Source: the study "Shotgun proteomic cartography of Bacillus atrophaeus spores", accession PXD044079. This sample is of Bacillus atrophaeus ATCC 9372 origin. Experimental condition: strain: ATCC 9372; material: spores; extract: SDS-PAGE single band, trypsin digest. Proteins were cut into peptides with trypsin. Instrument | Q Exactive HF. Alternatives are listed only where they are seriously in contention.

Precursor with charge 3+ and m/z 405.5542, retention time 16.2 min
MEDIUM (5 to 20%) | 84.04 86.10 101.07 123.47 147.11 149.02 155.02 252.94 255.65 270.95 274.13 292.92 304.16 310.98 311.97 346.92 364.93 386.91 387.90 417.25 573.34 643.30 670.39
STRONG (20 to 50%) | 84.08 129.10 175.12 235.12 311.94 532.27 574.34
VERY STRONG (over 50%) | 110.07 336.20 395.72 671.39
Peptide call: VKQQAQDLER, 0.90
Monoisotopic mass: 1213.6415 Da; Precursor mass error: -0.6 ppm; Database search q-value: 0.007; From protein: Rqc2 homolog RqcH (rqcH, A0ABN3Z9R2); Location: 287-296; Species: Bacillus atrophaeus
Annotation: 175.12 = y1, 84.08 = immonium K-NH3, 532.27 = y4, 417.25 = y3, 643.30 = y5-NH3, 304.16 = y2, 101.07 = immonium Q, 86.10 = immonium L/I, 84.04 = immonium E-H2O